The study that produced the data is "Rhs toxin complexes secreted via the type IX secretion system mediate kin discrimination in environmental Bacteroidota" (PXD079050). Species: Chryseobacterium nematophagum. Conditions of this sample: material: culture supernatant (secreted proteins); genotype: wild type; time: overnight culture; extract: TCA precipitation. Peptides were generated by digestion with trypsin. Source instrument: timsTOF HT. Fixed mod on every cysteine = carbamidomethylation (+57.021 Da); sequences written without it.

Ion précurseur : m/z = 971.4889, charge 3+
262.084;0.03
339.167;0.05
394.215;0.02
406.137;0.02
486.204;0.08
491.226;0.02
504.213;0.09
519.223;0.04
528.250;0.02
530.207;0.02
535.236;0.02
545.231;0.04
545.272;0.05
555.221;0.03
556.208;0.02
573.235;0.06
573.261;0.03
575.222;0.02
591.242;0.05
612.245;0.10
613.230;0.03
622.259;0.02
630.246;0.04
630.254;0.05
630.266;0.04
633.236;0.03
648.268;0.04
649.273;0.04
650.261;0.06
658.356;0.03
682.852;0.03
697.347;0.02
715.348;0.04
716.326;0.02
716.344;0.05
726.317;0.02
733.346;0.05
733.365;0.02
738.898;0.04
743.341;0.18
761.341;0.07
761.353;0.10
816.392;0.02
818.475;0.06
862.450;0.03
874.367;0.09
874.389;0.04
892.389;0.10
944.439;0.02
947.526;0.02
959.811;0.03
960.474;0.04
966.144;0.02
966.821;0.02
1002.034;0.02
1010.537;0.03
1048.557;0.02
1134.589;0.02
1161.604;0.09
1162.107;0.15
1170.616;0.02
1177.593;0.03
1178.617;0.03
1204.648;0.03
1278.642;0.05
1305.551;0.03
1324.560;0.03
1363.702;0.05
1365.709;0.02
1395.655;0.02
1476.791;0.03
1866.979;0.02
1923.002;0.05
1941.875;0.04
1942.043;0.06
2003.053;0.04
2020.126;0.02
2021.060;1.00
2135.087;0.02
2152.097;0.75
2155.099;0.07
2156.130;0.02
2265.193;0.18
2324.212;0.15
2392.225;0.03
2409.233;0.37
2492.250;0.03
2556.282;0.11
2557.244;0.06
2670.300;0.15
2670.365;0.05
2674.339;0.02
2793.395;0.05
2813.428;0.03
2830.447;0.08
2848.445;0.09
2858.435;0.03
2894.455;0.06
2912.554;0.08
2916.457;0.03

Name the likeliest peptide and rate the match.
EINM[Oxidation]SGIMPGNYIISVETQ[Deamidated]TQTVNKK
Estimated confidence: 95%

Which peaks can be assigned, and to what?
818.48 = y7 | 947.53 = y8 | 1048.56 = y9 | 1177.59 = y10 | 1363.70 = y12 | 1476.79 = y13 | 738.90 = y13²⁺ | 1866.98 = y16 | 2021.06 = y18 | 2152.10 = y19 | 2265.19 = y20 | 1161.60 = y21²⁺ | 2409.23 = y22 | 2556.28 = y23 | 1278.64 = y23²⁺ | 2670.30 = y24 | 504.21 = b4 | 591.24 = b5 | 648.27 = b6 | 761.35 = b7 | 892.39 = b8 | 2003.05 = y18-H2O | 1002.03 = y18-H2O²⁺ | 2135.09 = y19-NH3 | 2392.23 = y22-NH3 | 339.17 = b3-H2O | 486.20 = b4-H2O | 573.24 = b5-H2O | 630.25 = b6-H2O | 697.35 = b7-CH4SO | 743.34 = b7-H2O | 874.39 = b8-H2O | 1305.55 = b12-H2O | 262.08 = internal NM[Oxidation] | 406.14 = internal NM[Oxidation]SG | 545.27 = internal PGNYI | 658.36 = internal PGNYII | 1162.11 = y21²⁺ M+1

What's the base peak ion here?
Ion: y18. m/z: 2021.060. Corresponds to the last 18 residues (PGNYIISVETQTQTVNKK), charge 1+.

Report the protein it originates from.
T9SS C-terminal target domain-containing protein (D1632_17680, A0A3M7L6A9), residues 251 to 276.

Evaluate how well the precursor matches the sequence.
Theory gives m/z 971.4842; the error is then +4.9 ppm.

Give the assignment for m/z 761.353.
That's b7 at m/z 761.353, in other words the first 7 residues (EINMSGI), charge 1+.